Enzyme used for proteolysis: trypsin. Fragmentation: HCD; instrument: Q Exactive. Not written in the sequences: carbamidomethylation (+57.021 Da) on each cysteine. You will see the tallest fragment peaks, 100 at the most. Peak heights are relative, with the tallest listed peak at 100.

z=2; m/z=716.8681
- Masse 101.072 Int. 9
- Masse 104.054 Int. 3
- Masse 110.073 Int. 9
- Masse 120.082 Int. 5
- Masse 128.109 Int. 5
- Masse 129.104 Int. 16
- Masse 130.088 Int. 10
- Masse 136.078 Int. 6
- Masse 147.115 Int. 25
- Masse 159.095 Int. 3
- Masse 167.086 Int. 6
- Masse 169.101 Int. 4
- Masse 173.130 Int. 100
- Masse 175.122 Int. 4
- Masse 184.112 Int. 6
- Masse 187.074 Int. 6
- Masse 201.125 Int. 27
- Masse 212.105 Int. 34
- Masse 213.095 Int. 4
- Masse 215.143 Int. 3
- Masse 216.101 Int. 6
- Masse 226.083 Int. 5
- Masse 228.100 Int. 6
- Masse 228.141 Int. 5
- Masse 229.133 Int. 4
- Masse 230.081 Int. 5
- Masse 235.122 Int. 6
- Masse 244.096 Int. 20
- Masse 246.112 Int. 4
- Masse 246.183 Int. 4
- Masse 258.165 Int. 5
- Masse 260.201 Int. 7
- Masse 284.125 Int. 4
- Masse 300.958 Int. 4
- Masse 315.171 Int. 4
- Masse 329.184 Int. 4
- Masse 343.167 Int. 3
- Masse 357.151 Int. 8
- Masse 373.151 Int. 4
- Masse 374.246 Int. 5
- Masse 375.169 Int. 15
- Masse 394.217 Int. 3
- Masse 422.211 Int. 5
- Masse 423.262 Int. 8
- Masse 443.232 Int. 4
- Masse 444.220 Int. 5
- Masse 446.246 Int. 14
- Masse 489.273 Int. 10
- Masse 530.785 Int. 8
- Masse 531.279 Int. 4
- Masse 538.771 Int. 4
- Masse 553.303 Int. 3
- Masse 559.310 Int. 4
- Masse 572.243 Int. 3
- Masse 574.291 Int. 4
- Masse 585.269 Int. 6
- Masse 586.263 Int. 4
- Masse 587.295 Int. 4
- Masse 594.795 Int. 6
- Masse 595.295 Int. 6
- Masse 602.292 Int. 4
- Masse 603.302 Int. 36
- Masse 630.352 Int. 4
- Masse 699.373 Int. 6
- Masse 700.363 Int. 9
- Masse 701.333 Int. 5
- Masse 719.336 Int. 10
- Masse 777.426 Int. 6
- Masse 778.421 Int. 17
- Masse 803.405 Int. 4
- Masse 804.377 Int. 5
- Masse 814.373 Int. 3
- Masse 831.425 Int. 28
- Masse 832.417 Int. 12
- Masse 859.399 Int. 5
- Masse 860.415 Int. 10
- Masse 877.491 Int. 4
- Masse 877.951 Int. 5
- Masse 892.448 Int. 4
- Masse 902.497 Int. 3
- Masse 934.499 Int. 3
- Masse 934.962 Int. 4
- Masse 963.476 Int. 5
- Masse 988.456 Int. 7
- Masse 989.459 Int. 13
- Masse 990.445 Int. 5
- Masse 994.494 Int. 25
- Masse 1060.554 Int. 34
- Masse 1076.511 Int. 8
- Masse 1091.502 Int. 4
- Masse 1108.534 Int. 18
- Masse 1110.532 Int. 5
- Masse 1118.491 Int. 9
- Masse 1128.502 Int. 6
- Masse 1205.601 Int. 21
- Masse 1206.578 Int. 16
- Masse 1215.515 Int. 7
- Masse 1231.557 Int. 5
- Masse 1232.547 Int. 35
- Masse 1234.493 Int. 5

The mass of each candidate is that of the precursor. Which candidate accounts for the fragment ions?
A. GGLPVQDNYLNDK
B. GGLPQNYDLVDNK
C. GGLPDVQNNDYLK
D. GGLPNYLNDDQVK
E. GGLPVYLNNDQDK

D, GGLPNYLNDDQVK. The number of matched b and y ions is 5 for A, 4 for B, 6 for C, 10 for D and 4 for E.

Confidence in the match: 0.99
Marked peaks: 101.072 (immonium Q), 129.104 (y1-H2O), 130.088 (y1-NH3), 136.078 (immonium Y), 147.115 (y1), 228.141 (b3), 246.183 (y2), 343.167 (int(LND)), 374.246 (y3), 375.169 (int(PNY)), 422.211 (b5-NH3), 489.273 (y4), 585.269 (b6-NH3), 594.795 (y10-NH3^2+), 595.295 (y10-NH3^2+ M+1), 602.292 (b6), 603.302 (y10^2+), 831.425 (y7), 994.494 (y8), 1091.502 (y9-NH3), 1108.534 (y9), 1205.601 (y10)